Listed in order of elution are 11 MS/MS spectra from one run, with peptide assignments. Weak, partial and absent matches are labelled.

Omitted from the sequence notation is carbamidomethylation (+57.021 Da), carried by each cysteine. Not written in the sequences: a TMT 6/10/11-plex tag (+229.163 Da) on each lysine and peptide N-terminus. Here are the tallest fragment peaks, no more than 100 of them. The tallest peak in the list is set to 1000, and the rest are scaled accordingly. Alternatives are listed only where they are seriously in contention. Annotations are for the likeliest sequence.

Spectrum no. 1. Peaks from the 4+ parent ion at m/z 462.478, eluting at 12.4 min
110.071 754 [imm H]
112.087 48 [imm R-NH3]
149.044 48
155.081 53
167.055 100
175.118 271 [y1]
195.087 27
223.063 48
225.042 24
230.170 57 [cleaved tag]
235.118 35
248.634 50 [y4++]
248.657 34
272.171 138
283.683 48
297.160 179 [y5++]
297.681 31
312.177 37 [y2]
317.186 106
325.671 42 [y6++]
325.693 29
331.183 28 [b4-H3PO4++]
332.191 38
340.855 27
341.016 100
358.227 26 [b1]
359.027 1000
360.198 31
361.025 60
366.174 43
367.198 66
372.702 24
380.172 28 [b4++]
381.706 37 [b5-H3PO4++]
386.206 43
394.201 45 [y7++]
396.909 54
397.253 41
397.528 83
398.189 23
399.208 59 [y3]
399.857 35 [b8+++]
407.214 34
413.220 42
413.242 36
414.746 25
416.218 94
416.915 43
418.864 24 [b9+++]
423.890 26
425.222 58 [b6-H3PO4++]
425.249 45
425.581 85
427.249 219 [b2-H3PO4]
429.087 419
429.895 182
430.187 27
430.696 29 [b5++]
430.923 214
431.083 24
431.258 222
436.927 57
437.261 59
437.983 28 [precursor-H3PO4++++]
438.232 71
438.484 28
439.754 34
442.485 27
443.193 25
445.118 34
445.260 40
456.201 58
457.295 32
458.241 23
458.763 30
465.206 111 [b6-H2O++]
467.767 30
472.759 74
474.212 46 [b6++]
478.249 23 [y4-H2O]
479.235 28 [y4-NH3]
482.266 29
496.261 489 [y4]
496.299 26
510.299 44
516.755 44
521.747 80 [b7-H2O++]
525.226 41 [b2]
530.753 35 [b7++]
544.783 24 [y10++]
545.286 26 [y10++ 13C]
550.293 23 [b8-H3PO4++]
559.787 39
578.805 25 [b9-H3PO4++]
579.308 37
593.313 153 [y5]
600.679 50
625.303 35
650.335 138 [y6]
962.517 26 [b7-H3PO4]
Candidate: QS(ph)PHTSIHGPPSHR
Estimated confidence: near certain
Chemical formula: C73[13C]4H121N25[15N]O25P

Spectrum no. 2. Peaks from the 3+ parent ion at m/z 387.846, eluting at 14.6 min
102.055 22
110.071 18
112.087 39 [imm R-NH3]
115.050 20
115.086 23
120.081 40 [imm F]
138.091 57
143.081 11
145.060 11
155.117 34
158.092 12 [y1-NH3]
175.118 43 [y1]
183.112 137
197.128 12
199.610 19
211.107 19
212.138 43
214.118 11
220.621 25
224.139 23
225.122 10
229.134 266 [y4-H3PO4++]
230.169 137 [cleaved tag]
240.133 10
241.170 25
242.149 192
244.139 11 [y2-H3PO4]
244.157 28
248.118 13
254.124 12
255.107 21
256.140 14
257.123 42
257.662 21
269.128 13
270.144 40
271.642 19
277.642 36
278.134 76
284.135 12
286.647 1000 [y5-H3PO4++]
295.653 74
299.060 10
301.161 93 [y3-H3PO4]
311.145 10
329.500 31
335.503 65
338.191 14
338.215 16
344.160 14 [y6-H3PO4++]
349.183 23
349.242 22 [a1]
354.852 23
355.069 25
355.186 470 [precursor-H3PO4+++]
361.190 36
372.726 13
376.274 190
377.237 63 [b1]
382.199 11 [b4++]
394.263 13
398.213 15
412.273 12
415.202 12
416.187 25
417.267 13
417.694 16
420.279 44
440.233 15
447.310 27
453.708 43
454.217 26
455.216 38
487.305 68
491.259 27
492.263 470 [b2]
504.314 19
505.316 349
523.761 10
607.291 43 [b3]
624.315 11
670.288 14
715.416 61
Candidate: FDDRGS(ph)R
Estimated confidence: near certain
Chemical formula: C42[13C]4H74N14[15N]O18P

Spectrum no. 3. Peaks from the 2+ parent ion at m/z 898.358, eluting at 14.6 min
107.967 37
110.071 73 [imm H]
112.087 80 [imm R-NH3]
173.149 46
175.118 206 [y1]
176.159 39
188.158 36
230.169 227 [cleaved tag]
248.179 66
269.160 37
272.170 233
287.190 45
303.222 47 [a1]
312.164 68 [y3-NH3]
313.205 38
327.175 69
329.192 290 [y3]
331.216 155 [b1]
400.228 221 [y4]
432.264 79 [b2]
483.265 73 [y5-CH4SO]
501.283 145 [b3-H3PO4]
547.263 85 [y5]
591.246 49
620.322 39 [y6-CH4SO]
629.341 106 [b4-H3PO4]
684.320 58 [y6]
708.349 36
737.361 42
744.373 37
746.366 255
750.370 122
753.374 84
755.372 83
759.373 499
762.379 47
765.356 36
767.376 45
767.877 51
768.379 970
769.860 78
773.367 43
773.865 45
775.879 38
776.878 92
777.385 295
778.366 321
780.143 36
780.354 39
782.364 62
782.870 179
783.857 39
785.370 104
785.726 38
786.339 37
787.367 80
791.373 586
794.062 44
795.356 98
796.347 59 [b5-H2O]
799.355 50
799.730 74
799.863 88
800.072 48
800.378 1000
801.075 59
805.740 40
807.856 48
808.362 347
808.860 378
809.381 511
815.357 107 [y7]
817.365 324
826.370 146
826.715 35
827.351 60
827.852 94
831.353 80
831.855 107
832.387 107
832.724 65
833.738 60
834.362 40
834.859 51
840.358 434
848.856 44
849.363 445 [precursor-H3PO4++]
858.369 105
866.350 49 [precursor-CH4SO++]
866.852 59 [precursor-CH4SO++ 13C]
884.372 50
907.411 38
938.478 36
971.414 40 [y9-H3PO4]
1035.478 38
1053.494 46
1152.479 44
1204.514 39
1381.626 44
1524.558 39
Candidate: TTS(ph)QSS(ph)MHM(ox)APGR
Estimated confidence: toss-up
Other contenders: TTS(ph)QS(ph)SMHM(ox)APGR, long shot
The doubt is over which residue is modified.

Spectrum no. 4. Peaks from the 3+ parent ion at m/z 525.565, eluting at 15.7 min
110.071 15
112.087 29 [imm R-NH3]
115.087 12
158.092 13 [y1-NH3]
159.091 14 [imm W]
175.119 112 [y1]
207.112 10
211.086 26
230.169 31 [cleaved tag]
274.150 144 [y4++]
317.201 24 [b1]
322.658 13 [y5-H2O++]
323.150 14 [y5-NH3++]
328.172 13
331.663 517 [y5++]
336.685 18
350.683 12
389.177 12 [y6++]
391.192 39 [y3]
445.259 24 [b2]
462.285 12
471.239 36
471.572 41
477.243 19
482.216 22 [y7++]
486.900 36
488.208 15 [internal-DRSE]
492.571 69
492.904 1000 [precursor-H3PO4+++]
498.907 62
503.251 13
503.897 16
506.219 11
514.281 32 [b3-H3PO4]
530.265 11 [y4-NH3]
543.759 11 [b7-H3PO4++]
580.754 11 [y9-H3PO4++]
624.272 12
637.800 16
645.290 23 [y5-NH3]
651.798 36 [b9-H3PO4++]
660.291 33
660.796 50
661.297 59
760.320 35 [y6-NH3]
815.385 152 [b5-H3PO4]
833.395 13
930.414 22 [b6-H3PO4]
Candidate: SQS(ph)WDDRSER
Estimated confidence: near certain
Chemical formula: C58[13C]4H97N19[15N]O26P

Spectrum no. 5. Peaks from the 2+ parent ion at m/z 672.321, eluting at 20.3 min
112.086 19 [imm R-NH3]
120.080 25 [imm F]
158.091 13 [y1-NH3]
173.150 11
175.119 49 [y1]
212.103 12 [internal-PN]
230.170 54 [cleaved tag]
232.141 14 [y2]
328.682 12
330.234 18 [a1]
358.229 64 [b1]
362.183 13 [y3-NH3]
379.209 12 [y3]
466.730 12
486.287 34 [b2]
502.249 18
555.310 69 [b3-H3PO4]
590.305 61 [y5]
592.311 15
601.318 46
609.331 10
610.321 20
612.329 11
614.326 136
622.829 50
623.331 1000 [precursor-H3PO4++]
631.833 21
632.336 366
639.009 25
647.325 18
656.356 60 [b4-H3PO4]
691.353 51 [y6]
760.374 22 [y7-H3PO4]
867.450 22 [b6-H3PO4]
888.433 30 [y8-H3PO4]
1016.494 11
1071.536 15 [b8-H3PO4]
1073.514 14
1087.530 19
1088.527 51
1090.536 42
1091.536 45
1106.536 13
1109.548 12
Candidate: QQS(ph)TPNFGR
Estimated confidence: near certain
Chemical formula: C51[13C]4H88N16[15N]O20P

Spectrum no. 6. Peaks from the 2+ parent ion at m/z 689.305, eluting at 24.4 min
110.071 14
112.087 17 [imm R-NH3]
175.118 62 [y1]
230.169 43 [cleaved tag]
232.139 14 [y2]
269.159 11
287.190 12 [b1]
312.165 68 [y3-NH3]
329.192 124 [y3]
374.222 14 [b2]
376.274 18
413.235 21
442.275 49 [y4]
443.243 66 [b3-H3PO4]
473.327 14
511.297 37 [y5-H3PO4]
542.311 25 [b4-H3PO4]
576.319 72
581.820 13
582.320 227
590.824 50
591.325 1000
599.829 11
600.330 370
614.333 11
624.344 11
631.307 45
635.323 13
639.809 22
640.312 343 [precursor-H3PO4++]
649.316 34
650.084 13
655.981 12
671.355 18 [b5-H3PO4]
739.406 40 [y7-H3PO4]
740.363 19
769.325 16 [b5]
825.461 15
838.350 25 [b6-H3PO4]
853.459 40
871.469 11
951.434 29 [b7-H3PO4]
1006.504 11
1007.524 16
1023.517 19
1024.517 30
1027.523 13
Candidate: GSS(ph)VES(ph)LPGR
Estimated confidence: near certain
Chemical formula: C48[13C]4H91N14[15N]O24P2

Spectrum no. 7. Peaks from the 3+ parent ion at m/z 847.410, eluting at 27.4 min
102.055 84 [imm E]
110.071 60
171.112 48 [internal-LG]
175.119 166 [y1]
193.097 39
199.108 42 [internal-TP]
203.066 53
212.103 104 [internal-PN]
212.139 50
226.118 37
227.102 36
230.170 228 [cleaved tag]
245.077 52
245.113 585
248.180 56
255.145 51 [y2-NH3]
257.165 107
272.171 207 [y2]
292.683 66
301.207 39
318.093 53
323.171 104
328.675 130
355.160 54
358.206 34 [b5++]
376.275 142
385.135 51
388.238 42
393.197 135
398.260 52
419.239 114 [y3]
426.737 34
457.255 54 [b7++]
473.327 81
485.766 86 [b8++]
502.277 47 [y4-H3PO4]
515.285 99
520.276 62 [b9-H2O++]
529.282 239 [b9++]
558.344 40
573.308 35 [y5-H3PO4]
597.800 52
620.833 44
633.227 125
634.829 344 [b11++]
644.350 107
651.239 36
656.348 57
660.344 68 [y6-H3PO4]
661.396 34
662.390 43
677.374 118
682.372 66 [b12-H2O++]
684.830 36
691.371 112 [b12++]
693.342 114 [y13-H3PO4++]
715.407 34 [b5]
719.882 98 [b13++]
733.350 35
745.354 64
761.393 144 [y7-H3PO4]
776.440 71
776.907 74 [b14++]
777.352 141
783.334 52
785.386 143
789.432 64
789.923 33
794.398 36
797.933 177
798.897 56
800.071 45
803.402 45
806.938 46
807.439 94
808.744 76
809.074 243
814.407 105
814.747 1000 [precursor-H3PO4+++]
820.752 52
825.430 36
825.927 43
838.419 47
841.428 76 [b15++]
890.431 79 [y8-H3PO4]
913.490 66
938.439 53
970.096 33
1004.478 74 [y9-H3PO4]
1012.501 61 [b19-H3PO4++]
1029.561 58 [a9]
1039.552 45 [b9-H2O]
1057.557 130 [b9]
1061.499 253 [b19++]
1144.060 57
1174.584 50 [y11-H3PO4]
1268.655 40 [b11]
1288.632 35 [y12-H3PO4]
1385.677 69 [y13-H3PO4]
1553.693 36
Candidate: RGGNTPTGSPNLGNETSAT(ph)FPR
Estimated confidence: very likely
Other contenders: RGGNTPTGSPNLGNETS(ph)ATFPR, long shot
The doubt is over which residue is modified.
Chemical formula: C100[13C]4H168N32[15N]O39P

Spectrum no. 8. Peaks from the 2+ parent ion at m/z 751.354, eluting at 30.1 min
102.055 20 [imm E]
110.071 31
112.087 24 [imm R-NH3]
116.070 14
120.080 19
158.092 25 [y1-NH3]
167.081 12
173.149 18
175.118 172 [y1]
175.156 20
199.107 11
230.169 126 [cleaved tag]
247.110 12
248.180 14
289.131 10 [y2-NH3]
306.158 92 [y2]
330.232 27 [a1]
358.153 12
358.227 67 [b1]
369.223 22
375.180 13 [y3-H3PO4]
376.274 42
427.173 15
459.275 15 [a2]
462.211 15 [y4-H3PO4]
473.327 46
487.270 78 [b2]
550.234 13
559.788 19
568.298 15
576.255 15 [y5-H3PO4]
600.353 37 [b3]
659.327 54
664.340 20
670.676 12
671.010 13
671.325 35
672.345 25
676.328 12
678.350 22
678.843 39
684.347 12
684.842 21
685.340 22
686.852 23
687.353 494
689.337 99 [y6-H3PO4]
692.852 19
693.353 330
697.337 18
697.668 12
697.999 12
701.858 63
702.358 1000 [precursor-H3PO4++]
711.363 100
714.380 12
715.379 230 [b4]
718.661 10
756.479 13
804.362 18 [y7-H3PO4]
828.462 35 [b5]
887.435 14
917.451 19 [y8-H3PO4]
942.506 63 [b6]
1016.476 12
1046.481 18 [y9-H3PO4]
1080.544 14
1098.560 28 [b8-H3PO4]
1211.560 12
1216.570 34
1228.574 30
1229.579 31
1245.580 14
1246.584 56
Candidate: QELDLNSS(ph)MR
Estimated confidence: very likely
Other contenders: QELDLNS(ph)SMR, long shot
The doubt is over which residue is modified.
Chemical formula: C55[13C]4H102N16[15N]O24PS

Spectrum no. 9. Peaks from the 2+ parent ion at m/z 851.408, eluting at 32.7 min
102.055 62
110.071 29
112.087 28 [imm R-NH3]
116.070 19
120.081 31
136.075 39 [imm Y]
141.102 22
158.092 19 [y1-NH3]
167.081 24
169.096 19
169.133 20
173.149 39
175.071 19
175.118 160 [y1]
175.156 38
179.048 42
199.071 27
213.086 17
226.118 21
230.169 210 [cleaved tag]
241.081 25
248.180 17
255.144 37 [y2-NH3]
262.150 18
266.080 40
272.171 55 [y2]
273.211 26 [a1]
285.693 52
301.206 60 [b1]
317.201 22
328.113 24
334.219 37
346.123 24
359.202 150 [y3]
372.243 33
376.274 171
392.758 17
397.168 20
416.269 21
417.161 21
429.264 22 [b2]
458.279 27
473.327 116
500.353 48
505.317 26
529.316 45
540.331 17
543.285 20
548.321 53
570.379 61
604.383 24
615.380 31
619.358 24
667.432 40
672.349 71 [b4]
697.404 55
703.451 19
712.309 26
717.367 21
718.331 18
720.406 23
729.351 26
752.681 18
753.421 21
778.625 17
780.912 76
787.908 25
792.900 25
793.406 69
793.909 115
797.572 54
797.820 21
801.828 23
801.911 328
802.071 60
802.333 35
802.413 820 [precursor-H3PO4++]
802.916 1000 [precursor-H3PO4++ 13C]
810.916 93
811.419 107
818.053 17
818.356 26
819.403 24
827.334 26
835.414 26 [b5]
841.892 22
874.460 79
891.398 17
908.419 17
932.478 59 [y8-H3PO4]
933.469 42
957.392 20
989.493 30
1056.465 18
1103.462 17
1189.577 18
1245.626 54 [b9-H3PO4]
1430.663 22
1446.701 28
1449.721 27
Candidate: AQQDYIS(ph)LDSPR
Estimated confidence: near certain
Chemical formula: C67[13C]4H114N18[15N]O27P

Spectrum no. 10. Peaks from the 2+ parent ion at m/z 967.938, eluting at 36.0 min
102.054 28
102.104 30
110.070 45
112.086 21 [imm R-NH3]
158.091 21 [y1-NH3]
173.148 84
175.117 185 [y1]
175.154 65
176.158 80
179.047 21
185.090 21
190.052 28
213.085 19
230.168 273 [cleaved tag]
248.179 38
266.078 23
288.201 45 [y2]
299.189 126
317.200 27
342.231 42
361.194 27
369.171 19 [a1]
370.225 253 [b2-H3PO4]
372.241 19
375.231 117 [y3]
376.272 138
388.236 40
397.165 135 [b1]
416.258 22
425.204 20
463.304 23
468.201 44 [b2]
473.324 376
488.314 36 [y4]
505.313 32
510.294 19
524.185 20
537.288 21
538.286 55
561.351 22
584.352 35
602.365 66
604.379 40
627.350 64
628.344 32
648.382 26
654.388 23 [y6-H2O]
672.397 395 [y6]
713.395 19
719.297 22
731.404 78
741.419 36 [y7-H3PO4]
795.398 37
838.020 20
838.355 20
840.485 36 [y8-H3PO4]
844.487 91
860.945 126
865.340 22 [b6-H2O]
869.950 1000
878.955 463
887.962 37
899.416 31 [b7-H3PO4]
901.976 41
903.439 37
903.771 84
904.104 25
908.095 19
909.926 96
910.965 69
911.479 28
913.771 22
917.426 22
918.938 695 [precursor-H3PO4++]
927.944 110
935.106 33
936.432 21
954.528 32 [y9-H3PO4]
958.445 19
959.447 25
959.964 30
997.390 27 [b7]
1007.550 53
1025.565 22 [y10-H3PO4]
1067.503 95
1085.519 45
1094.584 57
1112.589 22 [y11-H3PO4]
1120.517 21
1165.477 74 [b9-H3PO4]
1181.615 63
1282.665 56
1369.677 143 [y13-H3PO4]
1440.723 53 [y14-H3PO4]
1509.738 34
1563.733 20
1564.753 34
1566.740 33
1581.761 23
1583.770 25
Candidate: S(ph)APCSANVS(ph)PSLSLR
Estimated confidence: near certain
Chemical formula: C71[13C]4H130N21[15N]O31P2S

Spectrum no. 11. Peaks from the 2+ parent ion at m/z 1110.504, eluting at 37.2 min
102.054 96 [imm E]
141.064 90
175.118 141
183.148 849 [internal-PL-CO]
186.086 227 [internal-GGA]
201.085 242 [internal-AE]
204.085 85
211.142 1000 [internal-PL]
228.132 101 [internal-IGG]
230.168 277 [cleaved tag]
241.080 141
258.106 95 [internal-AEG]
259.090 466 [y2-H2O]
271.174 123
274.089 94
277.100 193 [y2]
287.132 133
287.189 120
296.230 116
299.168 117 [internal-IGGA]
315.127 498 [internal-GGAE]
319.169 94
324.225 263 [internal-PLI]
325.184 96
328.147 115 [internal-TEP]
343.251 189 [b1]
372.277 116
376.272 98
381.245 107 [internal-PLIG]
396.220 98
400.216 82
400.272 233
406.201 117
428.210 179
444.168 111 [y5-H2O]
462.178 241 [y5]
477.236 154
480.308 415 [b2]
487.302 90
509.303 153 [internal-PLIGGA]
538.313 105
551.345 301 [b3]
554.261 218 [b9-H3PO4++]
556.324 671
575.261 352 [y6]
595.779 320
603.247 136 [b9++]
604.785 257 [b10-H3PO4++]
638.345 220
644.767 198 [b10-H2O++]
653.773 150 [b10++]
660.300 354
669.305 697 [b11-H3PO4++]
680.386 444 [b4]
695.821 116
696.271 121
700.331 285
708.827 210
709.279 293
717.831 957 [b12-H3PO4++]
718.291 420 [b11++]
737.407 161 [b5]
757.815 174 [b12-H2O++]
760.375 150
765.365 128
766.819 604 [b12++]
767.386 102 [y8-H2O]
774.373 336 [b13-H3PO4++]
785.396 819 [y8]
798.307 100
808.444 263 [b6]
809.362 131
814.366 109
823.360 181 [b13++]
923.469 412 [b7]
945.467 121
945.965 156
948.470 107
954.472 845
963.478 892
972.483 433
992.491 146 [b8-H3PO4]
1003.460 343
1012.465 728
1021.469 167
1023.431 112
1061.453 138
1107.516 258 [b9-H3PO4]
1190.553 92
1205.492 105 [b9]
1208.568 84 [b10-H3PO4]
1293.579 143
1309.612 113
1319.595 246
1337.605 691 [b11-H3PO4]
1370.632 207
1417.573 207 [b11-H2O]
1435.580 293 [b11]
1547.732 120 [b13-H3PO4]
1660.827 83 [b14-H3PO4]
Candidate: LHAEGADS(ph)DTEPLIGGAEE
Estimated confidence: near certain
Chemical formula: C87[13C]4H144N22[15N]O39P

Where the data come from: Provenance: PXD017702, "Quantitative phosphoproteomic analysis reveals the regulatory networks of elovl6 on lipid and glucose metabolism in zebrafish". The biological source of the sample is Danio rerio. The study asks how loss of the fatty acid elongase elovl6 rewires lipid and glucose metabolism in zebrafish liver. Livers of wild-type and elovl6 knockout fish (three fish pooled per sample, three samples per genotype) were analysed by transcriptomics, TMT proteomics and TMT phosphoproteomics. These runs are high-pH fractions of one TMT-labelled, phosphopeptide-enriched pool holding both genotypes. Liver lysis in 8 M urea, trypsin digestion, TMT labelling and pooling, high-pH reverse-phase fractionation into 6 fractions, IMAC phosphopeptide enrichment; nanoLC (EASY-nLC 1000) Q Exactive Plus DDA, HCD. Recorded for this sample: material: liver; extract: IMAC phosphopeptide enrichment; tmt mix: wild type and elovl6 knockout livers. The digest was prepared with trypsin. The mass spectrometer used was Q Exactive Plus, with HCD as the fragmentation method.